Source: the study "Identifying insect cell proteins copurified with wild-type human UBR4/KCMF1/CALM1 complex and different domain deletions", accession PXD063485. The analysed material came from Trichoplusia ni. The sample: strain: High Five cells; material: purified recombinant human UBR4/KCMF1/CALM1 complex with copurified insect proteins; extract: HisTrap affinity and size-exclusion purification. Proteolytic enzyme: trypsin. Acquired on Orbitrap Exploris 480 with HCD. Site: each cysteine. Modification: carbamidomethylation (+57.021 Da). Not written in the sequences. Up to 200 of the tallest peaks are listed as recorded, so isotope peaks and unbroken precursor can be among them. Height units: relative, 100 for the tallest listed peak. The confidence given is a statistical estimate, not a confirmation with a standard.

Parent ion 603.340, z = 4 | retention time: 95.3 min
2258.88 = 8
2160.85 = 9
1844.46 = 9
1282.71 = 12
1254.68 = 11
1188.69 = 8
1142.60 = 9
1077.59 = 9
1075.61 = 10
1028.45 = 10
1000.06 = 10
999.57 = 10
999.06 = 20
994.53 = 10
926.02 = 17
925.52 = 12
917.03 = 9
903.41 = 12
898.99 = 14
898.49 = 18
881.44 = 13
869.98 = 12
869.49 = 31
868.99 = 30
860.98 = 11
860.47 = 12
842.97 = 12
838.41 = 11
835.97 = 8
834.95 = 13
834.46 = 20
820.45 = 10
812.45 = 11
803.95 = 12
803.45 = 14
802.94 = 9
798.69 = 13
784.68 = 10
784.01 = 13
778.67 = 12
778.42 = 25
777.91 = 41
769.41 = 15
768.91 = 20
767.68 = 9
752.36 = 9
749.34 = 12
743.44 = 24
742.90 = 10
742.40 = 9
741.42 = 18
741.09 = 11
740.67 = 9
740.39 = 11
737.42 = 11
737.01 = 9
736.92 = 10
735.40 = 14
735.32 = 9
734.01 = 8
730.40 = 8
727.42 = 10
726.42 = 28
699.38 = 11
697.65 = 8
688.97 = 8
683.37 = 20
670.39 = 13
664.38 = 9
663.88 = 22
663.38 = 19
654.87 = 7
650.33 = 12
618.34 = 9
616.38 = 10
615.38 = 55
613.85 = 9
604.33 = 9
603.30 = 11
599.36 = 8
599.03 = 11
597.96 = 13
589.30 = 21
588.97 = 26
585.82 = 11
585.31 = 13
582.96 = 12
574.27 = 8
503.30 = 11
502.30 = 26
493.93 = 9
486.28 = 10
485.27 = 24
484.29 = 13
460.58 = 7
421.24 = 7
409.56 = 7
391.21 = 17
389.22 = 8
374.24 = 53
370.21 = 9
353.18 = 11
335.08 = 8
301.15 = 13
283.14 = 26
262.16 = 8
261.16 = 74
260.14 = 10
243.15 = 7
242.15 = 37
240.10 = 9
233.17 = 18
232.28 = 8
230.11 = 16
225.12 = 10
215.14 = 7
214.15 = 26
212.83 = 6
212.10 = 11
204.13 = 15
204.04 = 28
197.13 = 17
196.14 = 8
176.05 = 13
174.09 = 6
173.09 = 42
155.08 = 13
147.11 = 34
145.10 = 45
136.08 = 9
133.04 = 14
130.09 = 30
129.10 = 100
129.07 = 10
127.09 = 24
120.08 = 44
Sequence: ATQLFIMARHINTGLQLQIGGK (almost certain)
Modified residues: none
Formula: C107H180N32O29S
Monoisotopic mass: 2409.3315 Da
Bonds covered: 15 of 21
From protein: Conserved oligomeric Golgi complex subunit 1 (LOC113503349, A0A7E5WK17)
Species: Trichoplusia ni
Observed mass: 2409.331 Da
Residues the ladder does not order: A1-T2, M7-H10, N12-G14
Fragment ions: [(129.10, "y1-H2O"), (261.16, "y3"), (615.38, "y6"), (374.24, "y4"), (145.10, "a2"), (120.08, "immonium F"), (173.09, "b2"), (777.91, "b14²⁺"), (242.15, "internal QL"), (147.11, "y1"), (869.49, "y16²⁺ iso1"), (130.09, "y1-NH3"), (868.99, "y16²⁺"), (726.42, "y7-NH3"), (214.15, "internal QL-CO"), (283.14, "b3-H2O"), (502.30, "y5"), (778.42, "b14²⁺ iso1"), (743.44, "y7"), (485.27, "y5-NH3"), (999.06, "y18²⁺"), (768.91, "b14-H2O²⁺"), (834.46, "b15²⁺"), (898.49, "b16²⁺"), (926.02, "y17²⁺ iso1"), (230.11, "internal TQ"), (204.13, "y2"), (769.41, "b14-H2O²⁺ iso1"), (898.99, "b16²⁺ iso1"), (155.08, "b2-H2O"), (301.15, "b3"), (585.31, "b10²⁺"), (869.98, "y16²⁺ iso2"), (1282.71, "b11"), (860.47, "y16-NH3²⁺"), (925.52, "y17²⁺"), (740.39, "b13-H2O²⁺"), (503.30, "y5 iso1"), (212.10, "internal TQ-H2O"), (585.82, "b10²⁺ iso1"), (860.98, "y16-NH3²⁺ iso1"), (486.28, "y5-NH3 iso1"), (727.42, "y7-NH3 iso1"), (616.38, "y6 iso1"), (1075.61, "b19²⁺"), (1000.06, "y18²⁺ iso2"), (999.57, "y18²⁺ iso1"), (370.21, "internal QLQ"), (262.16, "y3 iso1"), (389.22, "internal QLF"), (174.09, "b2 iso1")]